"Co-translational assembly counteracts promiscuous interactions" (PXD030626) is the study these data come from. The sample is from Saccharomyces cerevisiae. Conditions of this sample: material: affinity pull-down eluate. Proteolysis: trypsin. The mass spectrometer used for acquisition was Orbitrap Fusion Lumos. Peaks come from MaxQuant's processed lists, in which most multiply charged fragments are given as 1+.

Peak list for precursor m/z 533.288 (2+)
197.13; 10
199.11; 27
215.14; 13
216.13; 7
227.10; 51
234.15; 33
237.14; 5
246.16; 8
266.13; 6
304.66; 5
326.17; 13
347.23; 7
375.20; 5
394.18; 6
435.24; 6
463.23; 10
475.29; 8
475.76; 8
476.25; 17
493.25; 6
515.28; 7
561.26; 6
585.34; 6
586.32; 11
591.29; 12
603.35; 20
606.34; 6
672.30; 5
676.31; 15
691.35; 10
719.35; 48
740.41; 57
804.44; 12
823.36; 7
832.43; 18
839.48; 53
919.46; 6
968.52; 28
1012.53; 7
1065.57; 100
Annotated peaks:
m/z 234.15: y2 +SK
m/z 347.23: y3 +I
m/z 475.29: y4 +Q
m/z 603.35: y5 +Q
m/z 740.41: y6 +H
m/z 839.48: y7 +V
m/z 968.52: y8 +E
m/z 227.10: b2 +PE
m/z 326.17: b3 +V
m/z 463.23: b4 +H
m/z 591.29: b5 +Q
m/z 719.35: b6 +Q
m/z 832.43: b7 +I
m/z 919.46: b8 +S
m/z 216.13: y2-H2O
m/z 585.34: y5-H2O
m/z 586.32: y5-NH3
m/z 475.76: y8-H2O++
m/z 476.25: y8-NH3++
m/z 199.11: a2
m/z 435.24: a4
m/z 691.35: a6
m/z 804.44: a7
m/z 1065.57: p
m/z 237.14: int. VH
m/z 266.13: int. HQ
m/z 493.25: int. VHQQ
Proposed sequence: PEVHQQISK, probability 0.99
PTMs: none; Chemical formula: C46H76N14O15; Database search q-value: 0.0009; Source protein: Acetyl-CoA carboxylase (ACC1, Q00955); Organism: Saccharomyces cerevisiae; Measured neutral mass: 1064.561 Da